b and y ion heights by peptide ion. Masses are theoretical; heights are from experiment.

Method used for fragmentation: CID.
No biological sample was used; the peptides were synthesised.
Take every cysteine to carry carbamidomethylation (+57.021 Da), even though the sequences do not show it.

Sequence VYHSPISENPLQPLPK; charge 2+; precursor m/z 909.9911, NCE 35
1332.752   999 [y12], 778.925   917 [y14²⁺], 1365.680   556 [b12], 454.302   430 [y4], 1419.784   371 [y13], 487.230   312 [b4],
792.498   261 [y7], 400.198   214 [b3], 1122.615   172 [y10], 1027.484   168 [b9], 1575.817   160 [b14], 1035.583   109 [y9],
1237.621   106 [b11], 584.283   104 [b5], 697.367   98 [b6], 710.396   78 [y13²⁺], 860.457   69 [y15²⁺], 1235.699   58 [y11],
784.399   52 [b7], 683.344   44 [b12²⁺], 582.361   44 [y5], 1124.537   44 [b10], 788.412   44 [b14²⁺], 836.938   40 [b15²⁺],
695.445   34 [y6], 666.880   32 [y12²⁺], 1556.843   27 [y14], 357.250   23 [y3], 619.314   20 [b11²⁺], 618.353   18 [y11²⁺],
731.870   10 [b13²⁺], 913.441   10 [b8], 457.224   10 [b8²⁺], 518.295   9 [y9²⁺], 1462.733   8 [b13], 514.246   5 [b9²⁺],
1672.869   4 [b15], 263.139   2 [b2]

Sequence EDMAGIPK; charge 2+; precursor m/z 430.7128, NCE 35
244.166   999 [y2], 414.271   408 [y4], 245.077   158 [b2], 485.308   157 [y5], 357.250   122 [y3], 617.260   75 [b6],
616.349   68 [y6], 308.678   62 [y6²⁺], 147.113   20 [y1], 376.117   10 [b3], 447.154   7 [b4], 366.191   5 [y7²⁺],
504.176   4 [b5], 731.376   3 [y7], 714.313   2 [b7]

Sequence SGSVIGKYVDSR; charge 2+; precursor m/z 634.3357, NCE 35
1006.520   999 [b10], 262.151   819 [y2], 824.426   599 [y7], 937.510   219 [y8], 767.405   103 [y6], 444.245   75 [b5],
331.161   74 [b4], 792.425   57 [b8], 476.246   57 [y4], 891.493   54 [b9], 639.310   54 [y5], 562.309   50 [y10²⁺],
469.259   46 [y8²⁺], 518.793   45 [y9²⁺], 377.178   36 [y3], 232.093   33 [b3], 412.717   29 [y7²⁺], 501.267   18 [b6],
590.820   17 [y11²⁺], 1036.579   11 [y9], 1093.552   10 [b11], 384.206   7 [y6²⁺], 1123.611   3 [y10], 396.716   3 [b8²⁺],
547.280   2 [b11²⁺], 446.250   1 [b9²⁺], 315.184   1 [b7²⁺]

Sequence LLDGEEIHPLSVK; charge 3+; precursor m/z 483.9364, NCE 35
612.317   999 [y11²⁺], 668.859   98 [y12²⁺], 227.175   93 [b2], 554.803   69 [y10²⁺], 397.250   17 [y7²⁺], 543.350   15 [y5],
342.202   13 [b3], 680.409   11 [y6], 461.771   10 [y8²⁺], 526.293   7 [y9²⁺], 454.230   6 [b8²⁺], 657.309   4 [b6],
399.224   3 [b4], 446.297   3 [y4], 333.213   3 [y3], 793.493   2 [y7], 340.708   2 [y6²⁺], 652.348   1 [b12²⁺],
922.536   1 [y8], 602.814   1 [b11²⁺], 246.181   1 [y2], 223.652   1 [y4²⁺], 147.113   1 [y1], 528.266   1 [b5],
770.393   1 [b7]

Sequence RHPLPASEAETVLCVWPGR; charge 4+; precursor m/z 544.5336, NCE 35
515.273   999 [y4], 467.921   849 [b13³⁺], 830.927   824 [b15²⁺], 644.836   805 [b12²⁺], 329.193   792 [y3], 781.393   581 [b14²⁺],
616.314   573 [b16³⁺], 444.231   459 [y7²⁺], 444.738   459 [b8²⁺], 701.378   452 [b13²⁺], 774.372   399 [y6], 430.226   361 [b12³⁺],
614.341   333 [y5], 504.304   283 [b4], 480.257   278 [b9²⁺], 521.265   257 [b14³⁺], 595.302   240 [b11²⁺], 387.689   197 [y6²⁺],
887.456   161 [y7], 554.287   160 [b15³⁺], 258.140   155 [y4²⁺], 391.220   130 [b3], 888.469   117 [b8], 672.394   106 [b6],
493.766   98 [y8²⁺], 752.367   84 [y13²⁺], 175.119   79 [y1], 708.851   75 [y12²⁺], 601.357   72 [b5], 307.674   69 [y5²⁺],
759.426   65 [b7], 673.675   63 [y18³⁺], 397.204   61 [b11³⁺], 648.665   56 [b17³⁺], 608.811   50 [y10²⁺], 232.140   49 [y2],
252.656   49 [b4²⁺], 165.100   47 [y3²⁺], 201.124   34 [b5³⁺], 667.672   31 [b18³⁺], 294.167   29 [b2], 787.885   28 [y14²⁺],
320.507   23 [b9³⁺], 380.217   23 [b7²⁺], 301.182   22 [b5²⁺], 363.521   20 [b10³⁺], 336.701   14 [b6²⁺], 959.506   14 [b9],
941.480   10 [y17²⁺], 986.524   8 [y8], 1087.572   5 [y9], 1088.548   3 [b10], 892.954   2 [y16²⁺]

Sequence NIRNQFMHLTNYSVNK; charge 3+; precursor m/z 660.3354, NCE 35
521.256   999 [b8²⁺], 904.446   755 [b7], 825.410   747 [y7], 577.798   618 [b9²⁺], 916.947   570 [b15²⁺], 938.494   460 [y8],
766.875   369 [b12²⁺], 628.322   296 [b10²⁺], 810.391   265 [b13²⁺], 685.343   241 [b11²⁺], 859.925   230 [b14²⁺], 724.362   198 [y6],
1075.553   190 [y9], 773.405   186 [b6], 538.280   183 [y9²⁺], 261.156   133 [y2], 876.436   102 [y14²⁺], 610.320   101 [y5],
1041.505   92 [b8], 626.337   87 [b5], 447.256   84 [y4], 498.278   78 [b4], 603.800   60 [y10²⁺], 798.385   56 [y13²⁺],
1154.589   54 [b9], 677.335   43 [y11²⁺], 360.224   39 [y3], 452.727   33 [b7²⁺], 384.235   28 [b3], 387.206   28 [b6²⁺],
1206.594   25 [y10], 469.751   21 [y8²⁺], 741.364   18 [y12²⁺], 313.672   14 [b5²⁺], 1255.636   12 [b10], 228.134   10 [b2],
413.209   9 [y7²⁺], 224.132   8 [y4²⁺], 305.663   8 [y5²⁺], 1369.679   5 [b11], 1353.662   1 [y11]

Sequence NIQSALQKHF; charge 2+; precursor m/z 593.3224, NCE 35
830.452   999 [y7], 479.759   736 [y8²⁺], 510.783   659 [b9²⁺], 958.510   579 [y8], 536.301   500 [y9²⁺], 303.145   467 [y2],
672.383   411 [y5], 743.420   332 [y6], 228.134   280 [b2], 356.193   263 [b3], 431.240   237 [y3], 559.299   203 [y4],
627.346   143 [b6], 514.262   137 [b5], 755.405   110 [b7], 883.500   92 [b8], 443.225   92 [b4], 1020.559   25 [b9],
442.253   22 [b8²⁺], 336.695   15 [y5²⁺], 372.214   13 [y6²⁺], 1071.595   8 [y9], 166.086   1 [y1]